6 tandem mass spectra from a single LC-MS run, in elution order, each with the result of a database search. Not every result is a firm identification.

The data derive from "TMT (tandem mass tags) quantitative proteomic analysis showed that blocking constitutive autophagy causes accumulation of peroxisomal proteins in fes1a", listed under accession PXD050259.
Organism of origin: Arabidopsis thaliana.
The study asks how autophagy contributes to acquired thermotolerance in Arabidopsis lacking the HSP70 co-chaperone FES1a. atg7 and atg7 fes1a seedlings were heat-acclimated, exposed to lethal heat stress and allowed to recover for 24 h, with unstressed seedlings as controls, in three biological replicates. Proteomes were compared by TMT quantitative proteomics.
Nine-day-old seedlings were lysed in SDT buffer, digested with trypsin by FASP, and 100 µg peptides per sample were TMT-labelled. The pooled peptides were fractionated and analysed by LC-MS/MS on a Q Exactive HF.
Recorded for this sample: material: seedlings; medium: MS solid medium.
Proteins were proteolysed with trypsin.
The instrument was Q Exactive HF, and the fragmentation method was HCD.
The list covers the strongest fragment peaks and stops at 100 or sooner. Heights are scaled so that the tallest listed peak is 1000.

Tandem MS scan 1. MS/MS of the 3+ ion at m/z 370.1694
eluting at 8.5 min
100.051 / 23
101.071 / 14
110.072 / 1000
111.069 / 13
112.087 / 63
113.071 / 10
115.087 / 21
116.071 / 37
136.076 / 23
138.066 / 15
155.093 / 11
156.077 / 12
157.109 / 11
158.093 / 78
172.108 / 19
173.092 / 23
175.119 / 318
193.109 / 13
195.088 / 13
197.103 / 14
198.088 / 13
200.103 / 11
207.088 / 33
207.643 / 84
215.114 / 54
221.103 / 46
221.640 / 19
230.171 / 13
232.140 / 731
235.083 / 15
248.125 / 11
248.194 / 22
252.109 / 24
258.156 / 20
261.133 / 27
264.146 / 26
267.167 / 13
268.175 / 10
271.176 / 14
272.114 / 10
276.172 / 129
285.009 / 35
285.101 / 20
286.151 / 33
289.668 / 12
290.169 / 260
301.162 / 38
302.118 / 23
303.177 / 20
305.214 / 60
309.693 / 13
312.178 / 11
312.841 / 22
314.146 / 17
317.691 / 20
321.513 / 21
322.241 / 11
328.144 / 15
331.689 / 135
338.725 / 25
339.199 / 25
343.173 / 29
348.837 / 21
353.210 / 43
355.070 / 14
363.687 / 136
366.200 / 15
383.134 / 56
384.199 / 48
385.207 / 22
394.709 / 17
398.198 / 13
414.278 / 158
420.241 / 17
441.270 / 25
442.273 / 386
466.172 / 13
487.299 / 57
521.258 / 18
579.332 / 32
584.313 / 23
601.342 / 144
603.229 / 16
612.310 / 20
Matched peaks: -
Rank 1: none found

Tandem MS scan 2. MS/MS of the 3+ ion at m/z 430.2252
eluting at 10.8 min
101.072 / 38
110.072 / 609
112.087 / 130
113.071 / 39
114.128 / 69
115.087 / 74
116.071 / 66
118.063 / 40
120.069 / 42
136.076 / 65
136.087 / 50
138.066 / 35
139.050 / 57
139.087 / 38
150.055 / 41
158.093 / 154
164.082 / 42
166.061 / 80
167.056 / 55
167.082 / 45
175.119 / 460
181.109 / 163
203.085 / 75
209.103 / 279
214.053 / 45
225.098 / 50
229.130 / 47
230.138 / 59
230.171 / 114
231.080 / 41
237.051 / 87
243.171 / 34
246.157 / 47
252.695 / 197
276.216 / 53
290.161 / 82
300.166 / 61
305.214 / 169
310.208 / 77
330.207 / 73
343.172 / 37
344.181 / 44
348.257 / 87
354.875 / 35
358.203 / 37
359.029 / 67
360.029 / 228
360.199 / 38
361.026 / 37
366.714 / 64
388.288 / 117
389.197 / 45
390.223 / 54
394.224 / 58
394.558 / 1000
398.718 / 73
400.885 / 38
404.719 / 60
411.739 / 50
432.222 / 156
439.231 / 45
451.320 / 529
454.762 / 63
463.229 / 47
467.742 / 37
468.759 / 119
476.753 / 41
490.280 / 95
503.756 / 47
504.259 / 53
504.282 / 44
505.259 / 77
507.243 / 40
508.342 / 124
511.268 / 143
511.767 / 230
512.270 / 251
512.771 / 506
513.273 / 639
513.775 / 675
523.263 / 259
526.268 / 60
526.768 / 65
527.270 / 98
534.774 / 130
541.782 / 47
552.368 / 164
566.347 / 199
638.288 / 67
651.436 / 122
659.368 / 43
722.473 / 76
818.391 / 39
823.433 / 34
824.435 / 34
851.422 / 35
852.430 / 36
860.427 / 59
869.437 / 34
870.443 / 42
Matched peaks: [(175.119, "y1 +R"), (246.157, "y2 +A"), (360.199, "y3 +N"), (504.259, "y5 +GS"), (158.093, "y1-17"), (229.130, "y2-17"), (343.172, "y3-17"), (851.422, "y8-18"), (110.072, "immonium H"), (112.087, "immonium R-17"), (305.214, "intact tag"), (852.430, "y8-18 isotope")]
Rank 1: (tmtpro)-DDLHGSNAR
Probability: 0.45
Not ruled out: other (prob. 0.55)

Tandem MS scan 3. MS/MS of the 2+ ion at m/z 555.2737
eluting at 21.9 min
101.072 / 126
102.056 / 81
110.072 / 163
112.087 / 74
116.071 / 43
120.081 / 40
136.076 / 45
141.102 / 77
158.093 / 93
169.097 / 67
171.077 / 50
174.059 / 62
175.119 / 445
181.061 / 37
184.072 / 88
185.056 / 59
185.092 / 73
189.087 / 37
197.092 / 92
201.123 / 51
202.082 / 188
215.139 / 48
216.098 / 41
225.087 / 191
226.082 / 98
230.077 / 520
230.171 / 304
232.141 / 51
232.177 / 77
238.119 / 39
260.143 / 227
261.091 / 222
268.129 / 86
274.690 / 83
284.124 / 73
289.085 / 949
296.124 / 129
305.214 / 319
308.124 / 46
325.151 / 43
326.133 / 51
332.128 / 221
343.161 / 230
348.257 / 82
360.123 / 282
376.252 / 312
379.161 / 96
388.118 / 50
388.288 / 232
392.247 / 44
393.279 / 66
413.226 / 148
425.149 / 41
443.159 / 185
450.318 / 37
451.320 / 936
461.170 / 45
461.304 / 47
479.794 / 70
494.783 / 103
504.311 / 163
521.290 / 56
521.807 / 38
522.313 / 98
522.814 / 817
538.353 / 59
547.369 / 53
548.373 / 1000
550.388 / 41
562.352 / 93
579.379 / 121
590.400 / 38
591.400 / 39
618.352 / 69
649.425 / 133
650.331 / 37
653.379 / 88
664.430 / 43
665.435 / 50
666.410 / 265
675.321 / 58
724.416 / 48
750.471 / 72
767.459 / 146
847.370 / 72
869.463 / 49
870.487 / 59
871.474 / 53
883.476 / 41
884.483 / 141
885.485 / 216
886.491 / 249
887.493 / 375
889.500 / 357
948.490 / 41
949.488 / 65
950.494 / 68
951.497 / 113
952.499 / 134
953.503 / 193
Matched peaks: [(451.320, "y1 +K(tmtpro)"), (548.373, "y2 +P"), (649.425, "y3 +T"), (174.059, "b1 +(ac)-M"), (289.085, "b2 +D"), (261.091, "a2"), (305.214, "intact tag")]
Rank 1: (ac)-MDDGTPK(tmtpro)
Probability: 0.45
Not ruled out: other (prob. 0.55)

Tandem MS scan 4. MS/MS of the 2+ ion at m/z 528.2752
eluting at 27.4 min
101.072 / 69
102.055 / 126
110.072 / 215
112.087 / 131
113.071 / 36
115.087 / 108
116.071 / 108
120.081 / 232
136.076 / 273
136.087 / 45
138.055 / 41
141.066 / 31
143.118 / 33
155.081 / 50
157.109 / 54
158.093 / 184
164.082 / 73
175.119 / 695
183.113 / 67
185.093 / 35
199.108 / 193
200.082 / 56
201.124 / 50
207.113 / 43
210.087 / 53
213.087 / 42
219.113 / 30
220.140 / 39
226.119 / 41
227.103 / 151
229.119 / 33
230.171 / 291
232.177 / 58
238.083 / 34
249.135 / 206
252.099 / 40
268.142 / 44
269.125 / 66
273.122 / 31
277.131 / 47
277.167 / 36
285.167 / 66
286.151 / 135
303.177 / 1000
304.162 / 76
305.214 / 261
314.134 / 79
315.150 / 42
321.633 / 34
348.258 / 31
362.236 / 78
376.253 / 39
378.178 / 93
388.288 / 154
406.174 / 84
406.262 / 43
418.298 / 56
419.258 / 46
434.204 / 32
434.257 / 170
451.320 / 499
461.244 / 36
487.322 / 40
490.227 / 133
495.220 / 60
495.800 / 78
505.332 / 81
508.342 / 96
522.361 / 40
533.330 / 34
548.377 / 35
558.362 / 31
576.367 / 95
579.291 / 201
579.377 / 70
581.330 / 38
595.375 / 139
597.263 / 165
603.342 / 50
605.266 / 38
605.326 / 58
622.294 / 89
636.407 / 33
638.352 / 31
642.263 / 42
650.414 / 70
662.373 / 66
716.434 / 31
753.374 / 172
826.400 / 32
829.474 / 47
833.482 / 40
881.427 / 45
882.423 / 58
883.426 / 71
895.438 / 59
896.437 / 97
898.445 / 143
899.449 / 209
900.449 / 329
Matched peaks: [(175.119, "y1 +R"), (304.162, "y2 +E"), (579.291, "y5 +GAF"), (362.236, "b1 +(tmtpro)-G"), (605.326, "b4 +DGA"), (881.427, "b6 +FE"), (157.109, "y1-18"), (158.093, "y1-17"), (286.151, "y2-18"), (434.204, "y3-17"), (102.055, "immonium E"), (112.087, "immonium R-17"), (120.081, "immonium F"), (305.214, "intact tag")]
Rank 1: (tmtpro)-GDGAFER
Probability: 0.65
Not ruled out: other (prob. 0.35)

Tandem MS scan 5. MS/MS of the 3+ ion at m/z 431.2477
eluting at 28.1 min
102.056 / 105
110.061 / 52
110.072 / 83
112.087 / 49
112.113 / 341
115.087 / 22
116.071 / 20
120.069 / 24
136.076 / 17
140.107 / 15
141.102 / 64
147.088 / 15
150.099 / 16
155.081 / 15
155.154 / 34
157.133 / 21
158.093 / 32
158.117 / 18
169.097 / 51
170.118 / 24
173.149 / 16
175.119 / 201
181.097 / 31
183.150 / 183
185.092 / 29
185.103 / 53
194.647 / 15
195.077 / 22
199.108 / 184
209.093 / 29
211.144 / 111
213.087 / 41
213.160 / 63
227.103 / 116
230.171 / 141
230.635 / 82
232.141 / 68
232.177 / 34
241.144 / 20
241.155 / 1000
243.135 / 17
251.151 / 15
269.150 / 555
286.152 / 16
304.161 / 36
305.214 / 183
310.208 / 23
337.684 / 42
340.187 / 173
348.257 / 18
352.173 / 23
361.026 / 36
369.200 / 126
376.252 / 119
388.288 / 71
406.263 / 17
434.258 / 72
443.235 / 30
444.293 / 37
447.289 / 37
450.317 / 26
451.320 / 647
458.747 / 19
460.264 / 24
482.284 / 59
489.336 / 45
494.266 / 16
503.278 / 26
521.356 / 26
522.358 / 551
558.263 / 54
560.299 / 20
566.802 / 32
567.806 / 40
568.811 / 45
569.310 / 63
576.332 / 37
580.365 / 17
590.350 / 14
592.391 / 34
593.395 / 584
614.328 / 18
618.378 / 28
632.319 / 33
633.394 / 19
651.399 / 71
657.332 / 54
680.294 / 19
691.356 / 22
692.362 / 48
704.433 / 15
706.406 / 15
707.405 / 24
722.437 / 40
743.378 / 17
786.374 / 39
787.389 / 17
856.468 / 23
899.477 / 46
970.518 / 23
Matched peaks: [(175.119, "y1 +R"), (304.161, "y2 +E"), (460.264, "y3 +R"), (230.635, "y3(2+)"), (337.684, "y5(2+) +VD"), (458.747, "y7(2+) +LE"), (376.252, "b1 +(tmtpro)-A"), (489.336, "b2 +L"), (618.378, "b3 +E"), (158.093, "y1-17"), (286.152, "y2-18"), (443.235, "y3-17"), (558.263, "y4-17"), (657.332, "y5-17"), (786.374, "y6-17"), (348.257, "a1"), (102.056, "immonium E"), (112.087, "immonium R-17"), (305.214, "intact tag")]
Rank 1: (tmtpro)-ALEVDRER
Probability: 0.85
Not ruled out: other (prob. 0.15)
Mass error: -0.3 ppm

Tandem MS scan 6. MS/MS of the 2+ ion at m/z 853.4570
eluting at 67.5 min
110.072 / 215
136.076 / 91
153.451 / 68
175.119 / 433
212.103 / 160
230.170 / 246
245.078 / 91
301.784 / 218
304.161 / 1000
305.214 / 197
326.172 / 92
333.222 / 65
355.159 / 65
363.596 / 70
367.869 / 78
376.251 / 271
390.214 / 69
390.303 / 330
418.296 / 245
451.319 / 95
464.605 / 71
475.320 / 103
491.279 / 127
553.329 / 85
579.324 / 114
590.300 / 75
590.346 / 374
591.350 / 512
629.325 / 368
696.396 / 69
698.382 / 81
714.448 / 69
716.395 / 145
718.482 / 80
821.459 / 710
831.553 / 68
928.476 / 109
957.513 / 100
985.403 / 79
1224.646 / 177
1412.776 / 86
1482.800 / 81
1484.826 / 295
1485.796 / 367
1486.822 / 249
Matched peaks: -
Rank 1: unknown